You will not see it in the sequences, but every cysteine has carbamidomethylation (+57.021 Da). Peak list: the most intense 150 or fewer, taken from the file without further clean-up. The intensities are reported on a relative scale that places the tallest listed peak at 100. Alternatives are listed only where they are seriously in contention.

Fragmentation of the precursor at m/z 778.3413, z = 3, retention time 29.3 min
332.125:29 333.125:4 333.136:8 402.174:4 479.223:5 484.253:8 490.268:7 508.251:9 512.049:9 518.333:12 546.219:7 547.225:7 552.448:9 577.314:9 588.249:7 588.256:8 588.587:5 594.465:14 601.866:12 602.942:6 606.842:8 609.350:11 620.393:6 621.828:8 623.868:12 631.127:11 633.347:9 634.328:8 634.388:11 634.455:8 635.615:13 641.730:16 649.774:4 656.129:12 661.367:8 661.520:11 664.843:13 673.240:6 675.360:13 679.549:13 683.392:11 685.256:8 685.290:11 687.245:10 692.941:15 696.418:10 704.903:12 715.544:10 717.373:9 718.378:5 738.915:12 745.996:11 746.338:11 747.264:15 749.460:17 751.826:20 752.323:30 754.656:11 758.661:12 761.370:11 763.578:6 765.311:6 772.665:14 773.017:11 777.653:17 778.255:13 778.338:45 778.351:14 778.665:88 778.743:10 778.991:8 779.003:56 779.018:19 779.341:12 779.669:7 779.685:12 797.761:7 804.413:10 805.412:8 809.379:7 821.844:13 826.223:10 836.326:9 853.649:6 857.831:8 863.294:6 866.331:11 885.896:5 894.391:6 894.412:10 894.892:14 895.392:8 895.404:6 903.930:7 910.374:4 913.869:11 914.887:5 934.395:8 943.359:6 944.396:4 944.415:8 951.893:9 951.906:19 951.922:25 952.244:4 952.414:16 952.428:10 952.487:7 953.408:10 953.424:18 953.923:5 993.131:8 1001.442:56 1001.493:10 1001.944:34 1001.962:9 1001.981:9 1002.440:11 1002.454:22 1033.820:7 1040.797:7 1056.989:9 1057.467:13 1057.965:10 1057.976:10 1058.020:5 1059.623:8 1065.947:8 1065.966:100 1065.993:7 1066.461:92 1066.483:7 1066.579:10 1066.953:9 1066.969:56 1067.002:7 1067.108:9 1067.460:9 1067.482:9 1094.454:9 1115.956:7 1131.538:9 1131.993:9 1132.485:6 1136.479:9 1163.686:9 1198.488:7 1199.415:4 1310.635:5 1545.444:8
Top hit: AMEVDERPTEQY[Phospho]SDIGGLDK
Confidence in the match: 90%
Not ruled out: none found
Mods: phosphorylation on Y12
Formula: C94H150N25O40PS
Monoisotopic mass: 2331.9930 Da
Share of listed intensity explained: 32%
Backbone bonds with an ion: 10 of 19
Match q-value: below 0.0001
Observed mass: 2332.002 Da
Annotated peaks: 717.37 (y7), 804.41 (y8), 588.26 (y10 2+), 751.83 (y13 2+), 894.39 (y15 2+), 951.91 (y16 2+), 1001.44 (y17 2+), 1065.97 (y18 2+), 754.66 (y19 3+), 332.13 (b3), 546.22 (b5), 765.31 (b12 2+), 866.33 (b14 2+), 885.90 (y15-NH3 2+), 1057.47 (y18-NH3 2+), 857.83 (b14-NH3 2+), 913.87 (b15-H2O 2+), 772.67 (prec-NH3 3+), 778.34 (prec 3+), 484.25 (int. ERPT), 718.38 (y7 iso1), 752.32 (y13 2+ iso1), 805.41 (y8 iso1), 952.41 (y16 2+ iso1), 1001.94 (y17 2+ iso1), 1002.44 (y17 2+ iso2), 1057.97 (y18-NH3 2+ iso1), 1057.98 (y18-NH3 2+ iso1), 1066.46 (y18 2+ iso1), 1066.95 (y18 2+ iso2)

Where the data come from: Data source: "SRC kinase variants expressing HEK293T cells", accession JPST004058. The sample analysed here came from Homo sapiens. Conditions of this sample: strain: HEK293T; material: cell lysate; extract: TiO2 phosphopeptide enrichment. The protease here was trypsin.